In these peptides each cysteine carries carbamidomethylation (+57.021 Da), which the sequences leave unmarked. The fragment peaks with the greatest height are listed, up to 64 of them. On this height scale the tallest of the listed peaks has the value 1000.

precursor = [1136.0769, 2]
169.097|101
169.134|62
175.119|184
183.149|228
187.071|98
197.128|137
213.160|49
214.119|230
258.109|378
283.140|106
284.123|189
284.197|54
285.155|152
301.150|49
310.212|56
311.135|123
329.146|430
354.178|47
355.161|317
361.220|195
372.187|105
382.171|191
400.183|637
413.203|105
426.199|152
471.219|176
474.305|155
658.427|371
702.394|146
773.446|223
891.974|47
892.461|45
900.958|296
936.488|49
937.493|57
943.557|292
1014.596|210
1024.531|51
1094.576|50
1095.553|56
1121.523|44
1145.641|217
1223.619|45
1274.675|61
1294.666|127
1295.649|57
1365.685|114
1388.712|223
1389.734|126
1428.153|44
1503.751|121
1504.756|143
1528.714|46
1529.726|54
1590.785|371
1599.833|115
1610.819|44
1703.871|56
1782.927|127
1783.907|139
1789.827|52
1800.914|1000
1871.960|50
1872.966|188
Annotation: [(175.119, "y1 +R"), (361.220, "y3 +SV"), (474.305, "y4 +L"), (658.427, "y6 +AL"), (773.446, "y7 +D"), (943.557, "y9 +GL"), (1014.596, "y10 +A"), (1145.641, "y11 +M"), (1274.675, "y12 +E"), (1388.712, "y13 +N"), (1503.751, "y14 +D"), (1590.785, "y15 +S"), (1703.871, "y16 +I"), (1800.914, "y17 +P"), (900.958, "y17 2+"), (1871.960, "y18 +A"), (936.488, "y18 2+"), (187.071, "b2 +AD"), (258.109, "b3 +A"), (329.146, "b4 +A"), (400.183, "b5 +A"), (471.219, "b6 +A"), (1782.927, "y17-H2O"), (1783.907, "y17-NH3"), (892.461, "y17-NH3 2+"), (311.135, "b4-H2O"), (382.171, "b5-H2O"), (301.150, "a4"), (372.187, "a5"), (169.097, "internal-AP"), (214.119, "internal-AAA"), (285.155, "internal-AAAA"), (413.203, "internal-PISD"), (1504.756, "y14 M+1")]
Putative peptide: ADAAAAPISDNEMAGLDALLSVR
Probability correct: 0.90
Mods: none
Elemental formula: C95H159N27O35S
Theoretical neutral mass: 2270.1213 Da
Precursor error: +7.9 ppm
Bonds covered: 18 of 22
From protein: Histidine--tRNA ligase (SPO0668, Q5LVN2)
Residues: 225-247
Precursor neutral mass: 2270.139 Da

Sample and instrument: The study's record names Alteromonas macleodii and Ruegeria pomeroyi DSS-3. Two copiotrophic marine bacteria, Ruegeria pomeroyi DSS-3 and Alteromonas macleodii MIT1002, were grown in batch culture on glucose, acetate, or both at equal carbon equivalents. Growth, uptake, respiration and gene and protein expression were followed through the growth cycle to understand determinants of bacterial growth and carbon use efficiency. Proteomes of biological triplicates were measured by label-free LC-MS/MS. The sample: strain: DSS-3; material: cells; medium: acetate. Proteins were cut into peptides with trypsin. The instrument used was Orbitrap Fusion.